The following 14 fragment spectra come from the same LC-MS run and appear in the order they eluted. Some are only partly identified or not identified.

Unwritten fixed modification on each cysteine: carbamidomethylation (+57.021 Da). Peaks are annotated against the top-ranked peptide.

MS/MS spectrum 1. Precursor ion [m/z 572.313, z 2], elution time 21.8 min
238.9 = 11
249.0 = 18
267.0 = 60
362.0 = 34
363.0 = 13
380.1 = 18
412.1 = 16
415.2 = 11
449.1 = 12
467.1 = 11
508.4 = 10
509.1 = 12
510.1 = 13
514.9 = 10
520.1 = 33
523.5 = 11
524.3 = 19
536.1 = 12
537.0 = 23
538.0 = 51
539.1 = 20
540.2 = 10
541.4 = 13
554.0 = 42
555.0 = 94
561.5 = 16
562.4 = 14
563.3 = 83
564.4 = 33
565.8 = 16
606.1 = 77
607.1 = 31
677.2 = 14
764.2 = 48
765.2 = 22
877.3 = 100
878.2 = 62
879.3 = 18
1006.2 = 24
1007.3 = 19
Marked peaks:
mz,ion
538.0,y4
764.2,y6 +II
877.3,y7 +L
1006.2,y8 +E
267.0,b2 +HE
380.1,b3 +L
606.1,b5 +II
249.0,b2-H2O
362.0,b3-H2O
238.9,a2
563.3,precursor-H2O^2+
539.1,y4 isotope
607.1,b5 isotope
765.2,y6 isotope
878.2,y7 isotope
1007.3,y8 isotope
Possible sequences:
1. HELIINNYK (toss-up)

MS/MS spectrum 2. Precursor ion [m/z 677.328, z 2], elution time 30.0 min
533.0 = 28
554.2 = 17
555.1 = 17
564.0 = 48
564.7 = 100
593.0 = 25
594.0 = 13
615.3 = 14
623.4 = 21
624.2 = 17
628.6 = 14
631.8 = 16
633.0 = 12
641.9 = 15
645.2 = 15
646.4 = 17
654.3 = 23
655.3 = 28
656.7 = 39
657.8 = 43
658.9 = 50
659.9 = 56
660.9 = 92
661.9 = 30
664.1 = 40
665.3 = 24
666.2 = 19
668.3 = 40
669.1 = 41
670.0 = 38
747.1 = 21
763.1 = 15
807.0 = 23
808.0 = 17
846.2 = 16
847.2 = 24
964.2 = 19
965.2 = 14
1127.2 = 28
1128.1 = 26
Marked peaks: no assignments
Possible sequences: unidentified

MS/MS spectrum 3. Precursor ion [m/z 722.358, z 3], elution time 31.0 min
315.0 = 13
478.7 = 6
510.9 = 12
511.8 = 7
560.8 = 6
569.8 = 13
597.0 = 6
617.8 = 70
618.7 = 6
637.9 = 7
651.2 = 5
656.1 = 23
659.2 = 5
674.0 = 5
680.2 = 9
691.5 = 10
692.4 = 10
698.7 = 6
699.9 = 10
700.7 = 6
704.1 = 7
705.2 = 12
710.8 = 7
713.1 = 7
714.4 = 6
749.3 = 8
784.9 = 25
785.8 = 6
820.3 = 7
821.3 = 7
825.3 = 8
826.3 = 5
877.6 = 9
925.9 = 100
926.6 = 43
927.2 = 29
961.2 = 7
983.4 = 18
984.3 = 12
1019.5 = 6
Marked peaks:
mz,ion
825.3,y8
569.8,y11^2+ +GQK
749.3,y14^2+ +DED
784.9,y15^2+ +A
820.3,y16^2+ +A
877.6,y17^2+ +N
925.9,y18^2+ +P
617.8,y18^3+
983.4,y19^2+ +D
656.1,y19^3+
315.0,b4
651.2,b8-NH3
826.3,y8 isotope
Possible sequences:
1. AGADPNAADEDGQKPIQVAAAR (very likely)
Monoisotopic mass: 2164.0509 Da | Explained intensity: 54% | Backbone bonds with an ion: 8 of 21 | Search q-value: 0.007 | Residues the ladder does not order: A1-A3, D9-D11, G12-K14, P15-R22

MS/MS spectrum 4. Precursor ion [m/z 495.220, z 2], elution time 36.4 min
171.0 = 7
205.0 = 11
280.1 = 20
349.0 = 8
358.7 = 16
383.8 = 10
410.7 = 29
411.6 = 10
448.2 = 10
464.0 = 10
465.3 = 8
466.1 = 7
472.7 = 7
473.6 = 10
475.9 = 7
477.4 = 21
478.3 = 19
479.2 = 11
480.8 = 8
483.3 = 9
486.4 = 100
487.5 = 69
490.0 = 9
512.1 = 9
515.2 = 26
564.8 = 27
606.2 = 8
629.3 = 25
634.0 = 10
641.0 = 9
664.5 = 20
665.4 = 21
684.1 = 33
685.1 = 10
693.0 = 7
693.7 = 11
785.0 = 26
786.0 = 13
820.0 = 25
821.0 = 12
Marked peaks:
mz,ion
205.0,y1 +W
349.0,y3 +GS
606.2,y6 +GAE
383.8,b4
512.1,b6 +GA
641.0,b7 +E
785.0,b9 +GS
486.4,precursor-H2O^2+
786.0,b9 isotope
Possible sequences:
1. NPTAGAEGSW (toss-up)

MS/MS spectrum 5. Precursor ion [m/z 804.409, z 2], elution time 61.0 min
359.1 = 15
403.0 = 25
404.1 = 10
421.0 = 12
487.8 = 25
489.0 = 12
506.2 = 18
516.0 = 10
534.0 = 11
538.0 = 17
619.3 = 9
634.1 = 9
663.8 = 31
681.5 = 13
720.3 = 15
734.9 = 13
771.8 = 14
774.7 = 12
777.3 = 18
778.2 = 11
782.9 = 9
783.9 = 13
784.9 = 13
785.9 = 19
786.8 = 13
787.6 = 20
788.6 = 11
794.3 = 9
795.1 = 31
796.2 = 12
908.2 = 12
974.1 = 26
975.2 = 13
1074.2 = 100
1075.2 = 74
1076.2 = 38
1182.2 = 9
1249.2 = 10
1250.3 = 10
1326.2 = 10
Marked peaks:
mz,ion
634.1,y5
734.9,y6 +T
1074.2,y9 +PEL
619.3,y10^2+ +Y
534.0,b5
974.1,b9
516.0,b5-H2O
506.2,a5
795.1,precursor-H2O^2+
975.2,b9 isotope
1075.2,y9 isotope
Possible sequences:
1. LGISYPELTEMQAR (likely)

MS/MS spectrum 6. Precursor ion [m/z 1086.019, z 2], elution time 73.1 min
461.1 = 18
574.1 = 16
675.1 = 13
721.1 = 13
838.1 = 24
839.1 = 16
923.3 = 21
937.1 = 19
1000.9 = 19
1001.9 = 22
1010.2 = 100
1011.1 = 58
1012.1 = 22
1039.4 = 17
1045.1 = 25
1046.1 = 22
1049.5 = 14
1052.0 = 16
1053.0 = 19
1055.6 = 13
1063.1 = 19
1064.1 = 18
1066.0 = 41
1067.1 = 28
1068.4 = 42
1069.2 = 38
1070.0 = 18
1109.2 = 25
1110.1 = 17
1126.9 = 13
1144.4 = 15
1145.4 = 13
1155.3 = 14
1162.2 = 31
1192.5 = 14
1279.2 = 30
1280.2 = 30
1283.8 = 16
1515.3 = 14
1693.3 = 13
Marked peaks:
mz,ion
675.1,y6
838.1,y7 +Y
937.1,y8 +V
1066.0,y9 +E
1279.2,y11 +NV
574.1,y10-H2O^2+ or b5-NH3
839.1,y7 isotope
1067.1,y9 isotope
Possible sequences:
1. AGWYLDSVNVEVYEDNGLK (likely)

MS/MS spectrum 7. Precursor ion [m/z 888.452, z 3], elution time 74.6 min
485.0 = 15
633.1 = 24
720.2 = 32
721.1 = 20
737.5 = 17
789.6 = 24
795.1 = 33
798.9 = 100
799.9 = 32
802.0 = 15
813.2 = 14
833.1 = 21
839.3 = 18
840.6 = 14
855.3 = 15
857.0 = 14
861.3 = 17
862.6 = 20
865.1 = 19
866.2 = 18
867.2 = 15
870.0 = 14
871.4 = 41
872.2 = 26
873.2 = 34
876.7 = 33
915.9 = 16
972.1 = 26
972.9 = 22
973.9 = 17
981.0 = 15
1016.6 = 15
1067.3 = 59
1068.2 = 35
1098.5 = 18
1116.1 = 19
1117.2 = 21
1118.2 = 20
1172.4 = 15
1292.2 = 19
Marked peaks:
mz,ion
633.1,y5
720.2,y6 +S
833.1,y7 +L
798.9,y14^2+
876.7,y16^2+ +GV
485.0,b9^2+
1067.3,b10 +V
802.0,b15^2+
915.9,b17^2+ +DI
972.9,b18^2+ +L
839.3,y15-H2O^2+
1068.2,b10 isotope
Possible sequences:
1. VVNALREEGVPFGSFDILSDDEVR (likely)

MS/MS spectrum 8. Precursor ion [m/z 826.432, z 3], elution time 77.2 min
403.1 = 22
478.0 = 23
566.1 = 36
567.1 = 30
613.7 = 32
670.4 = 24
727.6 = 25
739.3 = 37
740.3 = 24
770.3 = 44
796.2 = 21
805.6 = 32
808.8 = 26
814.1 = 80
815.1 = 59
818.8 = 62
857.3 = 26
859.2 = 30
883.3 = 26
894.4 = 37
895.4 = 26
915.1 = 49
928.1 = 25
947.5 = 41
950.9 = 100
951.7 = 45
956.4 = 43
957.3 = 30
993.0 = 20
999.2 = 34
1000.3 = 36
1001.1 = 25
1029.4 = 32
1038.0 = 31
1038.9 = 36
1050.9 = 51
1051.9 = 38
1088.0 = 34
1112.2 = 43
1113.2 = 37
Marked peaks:
mz,ion
403.1,y3 +VER
566.1,y4 +Y
613.7,b11^2+
670.4,b12^2+ +L
956.4,b19^2+
1038.0,b20^2+ +Y
1088.0,b21^2+ +V
Possible sequences:
1. FYHPDVIAAVILGTGTNAAYVER (long shot)

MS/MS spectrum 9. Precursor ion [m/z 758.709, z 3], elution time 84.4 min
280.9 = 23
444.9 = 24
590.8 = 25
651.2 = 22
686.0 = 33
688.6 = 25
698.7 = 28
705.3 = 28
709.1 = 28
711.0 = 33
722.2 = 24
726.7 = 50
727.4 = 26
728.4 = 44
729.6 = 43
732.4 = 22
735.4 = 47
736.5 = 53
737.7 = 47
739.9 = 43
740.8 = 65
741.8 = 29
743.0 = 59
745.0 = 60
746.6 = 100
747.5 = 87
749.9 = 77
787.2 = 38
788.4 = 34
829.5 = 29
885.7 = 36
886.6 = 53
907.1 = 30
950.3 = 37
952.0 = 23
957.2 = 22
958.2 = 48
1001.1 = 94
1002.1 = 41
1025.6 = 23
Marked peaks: no assignments
Possible sequences: not identified

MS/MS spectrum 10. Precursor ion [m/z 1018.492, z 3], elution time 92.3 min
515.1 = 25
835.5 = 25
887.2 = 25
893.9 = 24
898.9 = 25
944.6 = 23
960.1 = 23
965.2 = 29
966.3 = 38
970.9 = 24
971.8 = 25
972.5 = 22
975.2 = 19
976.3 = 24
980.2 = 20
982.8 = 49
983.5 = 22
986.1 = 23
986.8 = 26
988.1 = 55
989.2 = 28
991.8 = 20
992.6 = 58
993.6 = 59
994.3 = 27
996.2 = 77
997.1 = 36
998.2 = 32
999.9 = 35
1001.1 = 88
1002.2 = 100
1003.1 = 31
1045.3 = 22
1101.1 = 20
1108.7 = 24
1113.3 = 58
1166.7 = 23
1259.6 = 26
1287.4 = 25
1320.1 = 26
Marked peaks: no assignments
Possible sequences: no confident match

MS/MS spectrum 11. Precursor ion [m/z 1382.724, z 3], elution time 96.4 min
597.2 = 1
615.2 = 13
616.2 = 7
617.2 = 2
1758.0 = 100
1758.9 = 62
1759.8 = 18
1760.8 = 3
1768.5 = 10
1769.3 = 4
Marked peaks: no assignments
Possible sequences: no confident match

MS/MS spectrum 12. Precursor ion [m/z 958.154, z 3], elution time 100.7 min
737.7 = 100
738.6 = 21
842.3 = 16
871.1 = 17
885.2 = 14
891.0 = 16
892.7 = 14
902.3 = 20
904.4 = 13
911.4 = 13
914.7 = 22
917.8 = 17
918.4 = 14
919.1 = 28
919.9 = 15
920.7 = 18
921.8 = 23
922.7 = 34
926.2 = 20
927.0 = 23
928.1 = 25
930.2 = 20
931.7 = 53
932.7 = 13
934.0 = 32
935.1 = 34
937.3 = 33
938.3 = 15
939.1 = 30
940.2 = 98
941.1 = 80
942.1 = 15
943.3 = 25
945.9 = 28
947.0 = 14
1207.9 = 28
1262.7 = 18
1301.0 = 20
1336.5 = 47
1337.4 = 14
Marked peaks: no assignments
Possible sequences: unidentified

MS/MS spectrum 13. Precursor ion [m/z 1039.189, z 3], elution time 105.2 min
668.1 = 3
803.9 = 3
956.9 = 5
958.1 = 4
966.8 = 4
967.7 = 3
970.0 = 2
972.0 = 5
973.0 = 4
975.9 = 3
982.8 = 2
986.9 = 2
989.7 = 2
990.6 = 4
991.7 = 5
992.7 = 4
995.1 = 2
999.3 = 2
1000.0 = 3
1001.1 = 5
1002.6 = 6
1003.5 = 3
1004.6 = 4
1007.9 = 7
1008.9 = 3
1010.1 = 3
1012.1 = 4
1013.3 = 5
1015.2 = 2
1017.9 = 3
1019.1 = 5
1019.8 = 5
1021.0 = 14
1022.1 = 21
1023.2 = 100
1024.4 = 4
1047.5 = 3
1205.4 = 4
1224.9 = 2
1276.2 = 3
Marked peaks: no assignments
Possible sequences: unknown

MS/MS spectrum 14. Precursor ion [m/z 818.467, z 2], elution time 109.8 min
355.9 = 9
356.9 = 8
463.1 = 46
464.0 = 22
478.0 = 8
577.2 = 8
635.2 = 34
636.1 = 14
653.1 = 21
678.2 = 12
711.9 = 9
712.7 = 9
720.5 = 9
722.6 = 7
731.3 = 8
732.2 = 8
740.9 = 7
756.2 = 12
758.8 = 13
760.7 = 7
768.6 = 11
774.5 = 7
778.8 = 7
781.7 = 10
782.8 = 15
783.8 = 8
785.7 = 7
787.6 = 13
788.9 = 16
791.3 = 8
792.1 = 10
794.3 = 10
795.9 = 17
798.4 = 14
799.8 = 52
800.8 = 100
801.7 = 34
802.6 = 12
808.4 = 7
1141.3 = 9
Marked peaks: no assignments
Possible sequences: not identified

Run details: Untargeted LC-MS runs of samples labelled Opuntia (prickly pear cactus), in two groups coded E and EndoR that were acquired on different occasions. Digest: trypsin. Fragmentation was carried out by CID. Expect fragment mass errors of up to 0.5 m/z.